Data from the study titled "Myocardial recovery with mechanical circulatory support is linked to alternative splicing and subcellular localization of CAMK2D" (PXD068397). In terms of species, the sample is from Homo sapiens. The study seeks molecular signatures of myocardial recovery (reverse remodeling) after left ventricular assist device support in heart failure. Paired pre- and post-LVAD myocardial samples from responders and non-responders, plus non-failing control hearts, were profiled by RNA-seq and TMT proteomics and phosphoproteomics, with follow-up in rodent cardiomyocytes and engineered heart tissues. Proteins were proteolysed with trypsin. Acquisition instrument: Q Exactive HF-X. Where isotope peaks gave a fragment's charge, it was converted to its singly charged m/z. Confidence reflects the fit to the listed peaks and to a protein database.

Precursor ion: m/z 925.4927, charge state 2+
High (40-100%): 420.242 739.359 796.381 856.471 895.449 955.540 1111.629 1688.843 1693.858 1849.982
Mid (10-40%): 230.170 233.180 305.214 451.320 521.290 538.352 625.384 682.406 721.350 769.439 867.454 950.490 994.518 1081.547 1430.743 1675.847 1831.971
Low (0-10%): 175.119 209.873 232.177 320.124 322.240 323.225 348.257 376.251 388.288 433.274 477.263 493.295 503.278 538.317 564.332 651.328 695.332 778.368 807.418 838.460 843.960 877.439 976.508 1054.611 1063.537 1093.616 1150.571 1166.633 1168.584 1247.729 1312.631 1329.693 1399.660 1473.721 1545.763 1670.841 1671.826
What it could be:
1. [+304.2071]-DTW[+31.9898]GVVSSGSSK[+304.2071], probability 0.90
Modified residues: a TMTpro tag on the N-terminus, dioxidation on W3 and a TMTpro tag on K12 | Formula: C67[13C]14H130N16[15N]4O28 | Monoisotopic mass: 1848.9715 Da | Precursor mass error: -0.3 ppm | Explained intensity: 72% | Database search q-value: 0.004 | Protein match: Titin (TTN, Q8WZ42) | Location: 18576-18587 | Protein's organism: Homo sapiens | Measured neutral mass: 1848.971 Da
Annotation:
| m/z | ion |
|---|---|
| 451.320 | y1 |
| 538.352 | y2 |
| 625.384 | y3 |
| 682.406 | y4 |
| 769.439 | y5 |
| 856.471 | y6 |
| 955.540 | y7 |
| 1054.611 | y8 |
| 1111.629 | y9 |
| 1329.693 | y10 |
| 1430.743 | y11 |
| 420.242 | b1 |
| 521.290 | b2 |
| 739.359 | b3 |
| 796.381 | b4 |
| 895.449 | b5 |
| 994.518 | b6 |
| 1081.547 | b7 |
| 1168.584 | b8 |
| 1312.631 | b10 |
| 1399.660 | b11 |
| 838.460 | y6-H2O |
| 1093.616 | y9-H2O |
| 503.278 | b2-H2O |
| 721.350 | b3-H2O |
| 778.368 | b4-H2O |
| 877.439 | b5-H2O |
| 976.508 | b6-H2O |
| 1063.537 | b7-H2O |
| 1150.571 | b8-H2O |
| 493.295 | a2 |
| 867.454 | a5 |
| 1849.982 | prec |
| 320.124 | TW[+31.9898] internal |
| 305.214 | cleaved tag |